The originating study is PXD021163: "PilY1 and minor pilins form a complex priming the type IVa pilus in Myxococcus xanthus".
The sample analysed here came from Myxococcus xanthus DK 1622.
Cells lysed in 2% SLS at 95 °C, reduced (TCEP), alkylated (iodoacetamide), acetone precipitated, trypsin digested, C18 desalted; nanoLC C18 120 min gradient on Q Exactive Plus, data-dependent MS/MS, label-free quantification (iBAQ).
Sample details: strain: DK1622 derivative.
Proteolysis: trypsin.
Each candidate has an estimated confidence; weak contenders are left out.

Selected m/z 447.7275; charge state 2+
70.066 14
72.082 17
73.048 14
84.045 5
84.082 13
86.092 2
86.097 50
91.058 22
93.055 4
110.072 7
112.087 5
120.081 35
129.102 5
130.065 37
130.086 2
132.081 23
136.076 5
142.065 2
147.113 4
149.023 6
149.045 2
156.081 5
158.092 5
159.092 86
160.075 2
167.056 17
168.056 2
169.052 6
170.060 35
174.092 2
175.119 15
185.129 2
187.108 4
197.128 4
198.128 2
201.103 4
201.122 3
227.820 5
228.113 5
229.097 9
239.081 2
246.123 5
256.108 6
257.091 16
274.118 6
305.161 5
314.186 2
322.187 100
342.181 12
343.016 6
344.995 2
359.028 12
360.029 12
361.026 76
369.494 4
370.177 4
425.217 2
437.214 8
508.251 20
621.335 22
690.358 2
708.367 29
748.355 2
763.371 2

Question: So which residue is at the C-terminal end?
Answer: R (arginine).

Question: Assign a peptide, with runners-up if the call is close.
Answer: WSLADFR (confidence 0.99)

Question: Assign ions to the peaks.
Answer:
- 86.097: Imm-L/I
- 112.087: Imm-R-NH3
- 120.081: Imm-F
- 158.092: y1-NH3
- 159.092: Imm-W
- 175.119: y1
- 185.129: internal LA
- 201.122: internal SL
- 246.123: a2
- 256.108: b2-H2O
- 274.118: b2
- 305.161: y2-NH3
- 322.187: y2
- 437.214: y3
- 508.251: y4
- 621.335: y5
- 690.358: y6-H2O
- 708.367: y6